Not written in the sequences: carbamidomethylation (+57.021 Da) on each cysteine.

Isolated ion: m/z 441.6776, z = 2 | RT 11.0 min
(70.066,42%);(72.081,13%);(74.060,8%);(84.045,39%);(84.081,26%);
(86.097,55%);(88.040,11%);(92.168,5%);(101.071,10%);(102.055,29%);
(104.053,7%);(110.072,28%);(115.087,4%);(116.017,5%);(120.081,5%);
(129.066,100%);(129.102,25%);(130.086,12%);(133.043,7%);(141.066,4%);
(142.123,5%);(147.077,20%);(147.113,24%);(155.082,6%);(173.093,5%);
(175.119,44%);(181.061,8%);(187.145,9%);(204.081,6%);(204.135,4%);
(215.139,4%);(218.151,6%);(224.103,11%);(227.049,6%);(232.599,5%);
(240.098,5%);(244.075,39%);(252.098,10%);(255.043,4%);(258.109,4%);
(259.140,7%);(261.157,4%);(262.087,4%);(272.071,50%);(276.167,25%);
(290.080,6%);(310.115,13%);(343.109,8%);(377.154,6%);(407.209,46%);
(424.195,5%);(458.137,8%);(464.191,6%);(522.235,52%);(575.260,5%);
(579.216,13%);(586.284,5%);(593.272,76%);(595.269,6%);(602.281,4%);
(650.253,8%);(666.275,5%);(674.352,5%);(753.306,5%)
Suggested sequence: ECADMTR
Confidence in the match: near certain, 99%
Formula: C32H55N11O14S2; Calculated monoisotopic mass: 881.3371 Da; Mass error: +4.0 ppm; Share of listed intensity explained: 43%; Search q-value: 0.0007; Measured neutral mass: 881.341 Da; Residues the ladder does not order: none
Fragment annotation:
mz,ion
175.119,y1
276.167,y2
407.209,y3
522.235,y4
593.272,y5
753.306,y6
377.154,y6++
290.080,b2
259.140,y2-NH3
575.260,y5-H2O
272.071,b2-H2O
343.109,b3-H2O
458.137,b4-H2O
102.055,a1
262.087,a2
74.060,imm(T)
84.045,imm(E-H2O)
88.040,imm(D)
104.053,imm(M)
133.043,imm(C(cam))

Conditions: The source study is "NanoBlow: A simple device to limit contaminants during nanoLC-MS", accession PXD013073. The sample material stems from Mus musculus. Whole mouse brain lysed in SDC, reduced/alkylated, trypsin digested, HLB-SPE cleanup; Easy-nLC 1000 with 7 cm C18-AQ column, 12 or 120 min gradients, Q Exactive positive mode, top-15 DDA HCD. Sample details: material: brain tryptic digest; dose: 100 ng peptide injected. The digesting enzyme was trypsin. Fragmentation was carried out by HCD, with Q Exactive as the instrument.